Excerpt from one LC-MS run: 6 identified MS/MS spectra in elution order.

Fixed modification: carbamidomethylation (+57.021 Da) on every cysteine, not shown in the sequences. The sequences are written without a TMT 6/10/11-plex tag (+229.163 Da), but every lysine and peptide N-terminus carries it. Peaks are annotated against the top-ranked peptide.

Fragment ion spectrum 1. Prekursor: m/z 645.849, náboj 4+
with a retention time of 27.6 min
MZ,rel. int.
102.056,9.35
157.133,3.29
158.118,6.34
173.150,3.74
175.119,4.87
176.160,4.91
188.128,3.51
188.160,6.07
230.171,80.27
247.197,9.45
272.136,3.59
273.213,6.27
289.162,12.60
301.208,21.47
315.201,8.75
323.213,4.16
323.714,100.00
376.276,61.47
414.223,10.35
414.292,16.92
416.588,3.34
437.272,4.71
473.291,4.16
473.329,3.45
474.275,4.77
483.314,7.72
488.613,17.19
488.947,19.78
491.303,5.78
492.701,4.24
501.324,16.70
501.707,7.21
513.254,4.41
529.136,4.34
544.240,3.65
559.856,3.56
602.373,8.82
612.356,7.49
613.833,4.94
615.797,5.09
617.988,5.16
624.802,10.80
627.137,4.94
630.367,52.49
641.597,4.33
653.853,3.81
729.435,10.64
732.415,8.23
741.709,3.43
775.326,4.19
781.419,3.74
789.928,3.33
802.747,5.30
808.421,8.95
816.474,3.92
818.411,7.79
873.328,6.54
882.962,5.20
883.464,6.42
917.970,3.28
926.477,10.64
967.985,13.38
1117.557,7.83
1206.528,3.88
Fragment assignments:
m/z 376.276: y1
m/z 323.714: y3^2+
m/z 559.856: y5^2+
m/z 416.588: y6^3+
m/z 732.415: y8^2+
m/z 488.613: y8^3+
m/z 789.928: y9^2+
m/z 882.962: y11^2+
m/z 926.477: y12^2+
m/z 617.988: y12^3+
m/z 301.208: b1
m/z 414.292: b2
m/z 501.324: b3
m/z 630.367: b4
m/z 729.435: b5
m/z 816.474: b6
m/z 1117.557: b9
m/z 967.985: b14^2+
m/z 315.201: y3-NH3^2+
m/z 781.419: y9-NH3^2+
m/z 917.970: y12-NH3^2+
m/z 483.314: b3-H2O
m/z 612.356: b4-H2O
m/z 273.213: a1
m/z 473.329: a3
m/z 602.373: a4
m/z 641.597: p-NH3^4+
m/z 473.291: int KD
m/z 102.056: imm. E
m/z 230.171: intact tag
m/z 488.947: y8^3+ isotope
m/z 883.464: y11^2+ isotope
Proposed peptide: ALSEVSGEDSEEKDNRK (prob. 99%)
Molecular formula: C99[13C]12H185N26[15N]3O40 | From protein: Volume-regulated anion channel subunit LRRC8C (Lrrc8c, Q8R502) | Protein positions: 174-190 | Taxon: Mus musculus

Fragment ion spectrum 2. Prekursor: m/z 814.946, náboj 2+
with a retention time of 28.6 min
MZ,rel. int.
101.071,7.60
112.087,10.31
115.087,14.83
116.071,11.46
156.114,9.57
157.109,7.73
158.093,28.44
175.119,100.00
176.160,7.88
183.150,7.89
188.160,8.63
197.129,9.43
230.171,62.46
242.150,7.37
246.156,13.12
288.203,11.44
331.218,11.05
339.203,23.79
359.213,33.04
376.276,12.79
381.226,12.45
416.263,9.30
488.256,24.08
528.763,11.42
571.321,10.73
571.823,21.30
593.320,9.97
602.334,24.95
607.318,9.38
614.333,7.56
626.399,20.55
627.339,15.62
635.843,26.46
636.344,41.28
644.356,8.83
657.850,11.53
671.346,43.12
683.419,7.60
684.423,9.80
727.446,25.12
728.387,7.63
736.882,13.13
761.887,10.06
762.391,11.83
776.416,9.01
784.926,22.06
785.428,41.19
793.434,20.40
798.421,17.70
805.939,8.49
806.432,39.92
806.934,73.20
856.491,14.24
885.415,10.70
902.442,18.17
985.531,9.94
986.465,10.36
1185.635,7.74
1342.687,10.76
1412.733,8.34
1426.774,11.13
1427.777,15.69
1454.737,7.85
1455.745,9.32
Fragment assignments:
m/z 175.119: y1
m/z 288.203: y2
m/z 416.263: y3
m/z 626.399: y5
m/z 727.446: y6
m/z 856.491: y7
m/z 985.531: y8
m/z 571.321: y9^2+
m/z 635.843: y10^2+
m/z 359.213: b1
m/z 488.256: b2
m/z 644.356: b3
m/z 902.442: b5
m/z 607.318: b8^2+
m/z 671.346: b9^2+
m/z 157.109: y1-H2O
m/z 158.093: y1-NH3
m/z 885.415: b5-NH3
m/z 986.465: b6-NH3
m/z 331.218: a1
m/z 805.939: p-H2O^2+
m/z 806.432: p-NH3^2+
m/z 242.150: int IQ
m/z 339.203: int PIQ
m/z 101.071: imm. Q
m/z 112.087: imm. R-NH3
m/z 230.171: intact tag
m/z 636.344: y10^2+ isotope
m/z 806.934: p-NH3^2+ isotope
Proposed peptide: EEREETPIQLR (prob. 99%)
Molecular formula: C66[13C]4H118N19[15N]O24

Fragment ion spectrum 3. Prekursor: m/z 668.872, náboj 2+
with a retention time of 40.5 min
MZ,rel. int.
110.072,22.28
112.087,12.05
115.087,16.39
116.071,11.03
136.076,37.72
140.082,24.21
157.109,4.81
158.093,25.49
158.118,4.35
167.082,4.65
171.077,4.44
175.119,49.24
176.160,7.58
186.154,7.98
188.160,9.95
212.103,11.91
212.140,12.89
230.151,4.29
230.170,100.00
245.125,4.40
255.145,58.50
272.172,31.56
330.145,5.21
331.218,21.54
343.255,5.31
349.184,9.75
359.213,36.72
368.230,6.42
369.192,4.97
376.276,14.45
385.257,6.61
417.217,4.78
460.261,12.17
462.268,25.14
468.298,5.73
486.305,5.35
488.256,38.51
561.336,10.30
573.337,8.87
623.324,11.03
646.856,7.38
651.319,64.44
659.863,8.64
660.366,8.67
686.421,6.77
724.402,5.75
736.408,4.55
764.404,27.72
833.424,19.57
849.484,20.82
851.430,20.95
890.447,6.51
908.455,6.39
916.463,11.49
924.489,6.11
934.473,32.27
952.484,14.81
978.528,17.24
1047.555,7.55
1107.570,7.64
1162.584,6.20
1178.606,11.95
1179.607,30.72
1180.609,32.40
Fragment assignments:
m/z 175.119: y1
m/z 272.172: y2
m/z 385.257: y3
m/z 486.305: y4
m/z 573.337: y5
m/z 686.421: y6
m/z 849.484: y7
m/z 978.528: y8
m/z 359.213: b1
m/z 488.256: b2
m/z 651.319: b3
m/z 764.404: b4
m/z 851.430: b5
m/z 952.484: b6
m/z 157.109: y1-H2O
m/z 158.093: y1-NH3
m/z 255.145: y2-NH3
m/z 368.230: y3-NH3
m/z 468.298: y4-H2O
m/z 833.424: b5-H2O
m/z 934.473: b6-H2O
m/z 1047.555: b7-H2O
m/z 331.218: a1
m/z 460.261: a2
m/z 623.324: a3
m/z 736.408: a4
m/z 924.489: a6
m/z 659.863: p-H2O^2+
m/z 112.087: imm. R-NH3
m/z 136.076: imm. Y
m/z 230.170: intact tag
m/z 660.366: p-H2O^2+ isotope
Proposed peptide: EEYISTLPR (prob. 99%)
Molecular formula: C57[13C]4H98N13[15N]O19 | From protein: Rho GTPase-activating protein 5 (Arhgap5, P97393) | Protein positions: 336-344 | Taxon: Mus musculus

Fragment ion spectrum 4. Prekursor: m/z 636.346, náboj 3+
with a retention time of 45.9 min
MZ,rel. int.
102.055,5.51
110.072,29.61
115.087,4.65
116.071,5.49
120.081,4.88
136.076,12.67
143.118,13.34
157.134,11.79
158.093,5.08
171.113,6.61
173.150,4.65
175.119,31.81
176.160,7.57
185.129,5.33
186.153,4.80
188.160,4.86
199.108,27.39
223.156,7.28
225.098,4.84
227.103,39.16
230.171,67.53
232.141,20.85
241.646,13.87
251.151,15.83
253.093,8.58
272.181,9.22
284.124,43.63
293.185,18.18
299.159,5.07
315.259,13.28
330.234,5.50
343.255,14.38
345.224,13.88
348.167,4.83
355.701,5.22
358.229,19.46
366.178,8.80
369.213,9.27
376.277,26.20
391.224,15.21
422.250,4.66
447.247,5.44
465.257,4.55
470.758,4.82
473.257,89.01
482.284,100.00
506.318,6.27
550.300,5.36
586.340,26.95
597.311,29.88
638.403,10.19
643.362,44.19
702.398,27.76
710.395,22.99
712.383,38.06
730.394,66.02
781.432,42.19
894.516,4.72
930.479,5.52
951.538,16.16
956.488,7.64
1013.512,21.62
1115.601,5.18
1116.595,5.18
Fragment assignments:
m/z 175.119: y1
m/z 232.141: y2
m/z 345.224: y3
m/z 482.284: y4
m/z 241.646: y4^2+
m/z 597.311: y5
m/z 299.159: y5^2+
m/z 710.395: y6
m/z 355.701: y6^2+
m/z 781.432: y7
m/z 391.224: y7^2+
m/z 894.516: y8
m/z 951.538: y9
m/z 358.229: b1
m/z 473.257: b2
m/z 586.340: b3
m/z 643.362: b4
m/z 730.394: b5
m/z 956.488: b7
m/z 1013.512: b8
m/z 158.093: y1-NH3
m/z 465.257: y4-NH3
m/z 712.383: b5-H2O
m/z 330.234: a1
m/z 702.398: a5
m/z 143.118: int LG-CO
m/z 157.134: int IA-CO
m/z 171.113: int LG
m/z 185.129: int IA
m/z 199.108: int PE-CO
m/z 223.156: int HL-CO
m/z 225.098: int DH-CO
m/z 227.103: int PE
m/z 251.151: int HL
m/z 253.093: int DH
m/z 284.124: int PEG
m/z 366.178: int LDH
m/z 102.055: imm. E
m/z 110.072: imm. H
m/z 230.171: intact tag
Proposed peptide: QDLGSPEGIALDHLGR (prob. 99%)
Molecular formula: C79[13C]4H136N23[15N]O27 | From protein: Nidogen-1 (Nid1, P10493) | Protein positions: 1016-1031 | Taxon: Mus musculus

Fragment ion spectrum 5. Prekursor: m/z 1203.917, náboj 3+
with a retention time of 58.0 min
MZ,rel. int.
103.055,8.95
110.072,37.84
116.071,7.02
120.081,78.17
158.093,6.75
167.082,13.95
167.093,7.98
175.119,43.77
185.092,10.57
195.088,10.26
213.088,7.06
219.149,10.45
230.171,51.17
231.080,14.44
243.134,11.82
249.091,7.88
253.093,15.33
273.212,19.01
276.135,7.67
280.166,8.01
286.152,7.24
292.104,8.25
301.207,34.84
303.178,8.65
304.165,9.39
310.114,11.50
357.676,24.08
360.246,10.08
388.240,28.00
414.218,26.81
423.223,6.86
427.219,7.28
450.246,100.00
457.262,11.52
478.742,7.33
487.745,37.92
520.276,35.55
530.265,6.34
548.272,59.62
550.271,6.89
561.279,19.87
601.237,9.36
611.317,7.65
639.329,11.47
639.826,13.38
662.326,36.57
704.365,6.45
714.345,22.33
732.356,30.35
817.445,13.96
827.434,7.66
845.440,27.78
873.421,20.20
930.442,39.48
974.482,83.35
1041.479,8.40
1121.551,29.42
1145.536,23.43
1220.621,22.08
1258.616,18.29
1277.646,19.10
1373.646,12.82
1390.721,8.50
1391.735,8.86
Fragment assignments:
m/z 175.119: y1
m/z 303.178: y2
m/z 450.246: y3
m/z 662.326: y5
m/z 873.421: y7
m/z 930.442: y8
m/z 1145.536: y10
m/z 1258.616: y11
m/z 1373.646: y12
m/z 301.207: b1
m/z 388.240: b2
m/z 548.272: b3
m/z 732.356: b5
m/z 845.440: b6
m/z 974.482: b7
m/z 1121.551: b8
m/z 1220.621: b9
m/z 1277.646: b10
m/z 1390.721: b11
m/z 158.093: y1-NH3
m/z 286.152: y2-NH3
m/z 1041.479: y9-NH3
m/z 530.265: b3-H2O
m/z 714.345: b5-H2O
m/z 827.434: b6-H2O
m/z 273.212: a1
m/z 360.246: a2
m/z 520.276: a3
m/z 704.365: a5
m/z 817.445: a6
m/z 167.082: int PS-H2O
m/z 167.093: int GH-CO
m/z 185.092: int PS
m/z 195.088: int GH
m/z 213.088: int PD
m/z 231.080: int M[Oxidation]T-H2O
m/z 243.134: int LE
m/z 249.091: int M[Oxidation]T
m/z 253.093: int HD
m/z 276.135: int FQ
m/z 304.165: int FVG
m/z 310.114: int GHD
m/z 427.219: int PSLE
m/z 110.072: imm. H
m/z 120.081: imm. F
m/z 230.171: intact tag
m/z 1391.735: b11 isotope
Proposed peptide: ASCPSLEFVGLM[Oxidation]TIGSFGHDLSQGPNPDFQR (prob. 99%)
Molecular formula: C155[13C]4H242N41[15N]O50S2 | From protein: Pyridoxal phosphate homeostasis protein (Plpbp, Q9Z2Y8) | Protein positions: 170-200 | Taxon: Mus musculus

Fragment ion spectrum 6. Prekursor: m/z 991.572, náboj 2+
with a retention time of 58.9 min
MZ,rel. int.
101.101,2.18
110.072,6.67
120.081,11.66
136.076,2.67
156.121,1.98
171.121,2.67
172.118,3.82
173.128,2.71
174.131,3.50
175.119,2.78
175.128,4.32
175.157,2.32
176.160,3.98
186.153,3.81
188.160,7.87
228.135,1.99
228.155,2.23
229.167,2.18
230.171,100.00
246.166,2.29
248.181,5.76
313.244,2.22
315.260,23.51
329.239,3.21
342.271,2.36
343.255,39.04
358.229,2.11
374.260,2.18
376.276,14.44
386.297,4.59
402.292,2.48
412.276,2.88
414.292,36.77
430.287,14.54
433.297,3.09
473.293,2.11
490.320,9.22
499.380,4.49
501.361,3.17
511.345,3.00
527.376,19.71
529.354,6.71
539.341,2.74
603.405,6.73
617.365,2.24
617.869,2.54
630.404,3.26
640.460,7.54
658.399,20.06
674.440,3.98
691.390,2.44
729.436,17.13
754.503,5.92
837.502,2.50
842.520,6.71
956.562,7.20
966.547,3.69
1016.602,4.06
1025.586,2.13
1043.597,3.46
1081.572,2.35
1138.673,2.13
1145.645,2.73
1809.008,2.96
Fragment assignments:
m/z 376.276: y1
m/z 490.320: y2
m/z 603.405: y3
m/z 674.440: y4
m/z 837.502: y5
m/z 966.547: y6
m/z 1081.572: y7
m/z 343.255: b1
m/z 414.292: b2
m/z 527.376: b3
m/z 640.460: b4
m/z 754.503: b5
m/z 1016.602: b7
m/z 1145.645: b8
m/z 473.293: y2-NH3
m/z 315.260: a1
m/z 386.297: a2
m/z 499.380: a3
m/z 228.135: int LN
m/z 120.081: imm. F
m/z 136.076: imm. Y
m/z 230.171: intact tag
Proposed peptide: IAILNFDEYALNK (prob. 99%)
Molecular formula: C87[13C]8H150N18[15N]2O25 | From protein: FH1/FH2 domain-containing protein 3 (Fhod3, Q76LL6) | Protein positions: 1140-1152 | Taxon: Mus musculus

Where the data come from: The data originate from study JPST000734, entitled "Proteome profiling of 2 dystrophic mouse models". The sample is from Mus musculus. Experimental condition: strain: C57BL/6 background; material: tibialis anterior muscle; health: mixed: healthy and Duchenne muscular dystrophy models; time: 16 weeks of age; multiplexed genotypes: wild type, mdx, mdx52 (3 mice each); fraction: IEF fraction 44. Proteolytic enzyme: trypsin. Fragment spectra were generated by HCD and measured on Q Exactive.